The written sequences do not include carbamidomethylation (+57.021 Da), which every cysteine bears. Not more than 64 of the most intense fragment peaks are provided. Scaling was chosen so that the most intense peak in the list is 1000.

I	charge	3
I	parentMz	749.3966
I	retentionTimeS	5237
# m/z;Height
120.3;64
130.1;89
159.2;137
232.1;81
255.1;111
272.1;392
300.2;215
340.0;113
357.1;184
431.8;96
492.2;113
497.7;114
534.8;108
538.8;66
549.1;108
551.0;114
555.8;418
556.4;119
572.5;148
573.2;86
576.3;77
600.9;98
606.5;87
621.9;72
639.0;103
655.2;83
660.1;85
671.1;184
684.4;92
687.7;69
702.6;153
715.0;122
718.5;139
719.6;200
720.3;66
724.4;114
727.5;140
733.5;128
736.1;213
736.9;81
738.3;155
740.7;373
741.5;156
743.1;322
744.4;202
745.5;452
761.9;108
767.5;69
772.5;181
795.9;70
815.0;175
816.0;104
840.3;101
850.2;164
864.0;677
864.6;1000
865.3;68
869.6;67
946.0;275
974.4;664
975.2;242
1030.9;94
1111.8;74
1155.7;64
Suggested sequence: WLGYPSGFLDGRPIDQVIGR (high, 99%)
Molecular formula: C104H156N28O28
Calculated monoisotopic mass: 2245.1644 Da
Intensity explained: 31%
Bond coverage: 7 of 19
Order taken from the database: P5-D10, G11-D15, Q16-I18, G19-R20
Fragment matches: y2 at 232.1 | y5 at 572.5 | y10^2 at 555.8 | y16^2 at 864.0 | y16^3 at 576.3 | y18^2 at 974.4 | y19^2 at 1030.9 | y19^3 at 687.7 | b2 at 300.2 | b3 at 357.1 | b13-H2O^2 at 715.0 | a2 at 272.1 | a4 at 492.2 | Imm-F at 120.3 | Imm-W at 159.2

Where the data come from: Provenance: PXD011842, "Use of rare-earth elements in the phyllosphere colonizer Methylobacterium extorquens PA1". The sample analysed here came from Methylorubrum extorquens PA1. Sample conditions: strain: PA1; material: bacterial cells; setting: in planta (Arabidopsis thaliana phyllosphere). Proteolysis was carried out with trypsin. Spectra from Orbitrap Fusion, fragmentation method HCD. Fragments were measured at unit resolution, so match them within 0.5 m/z.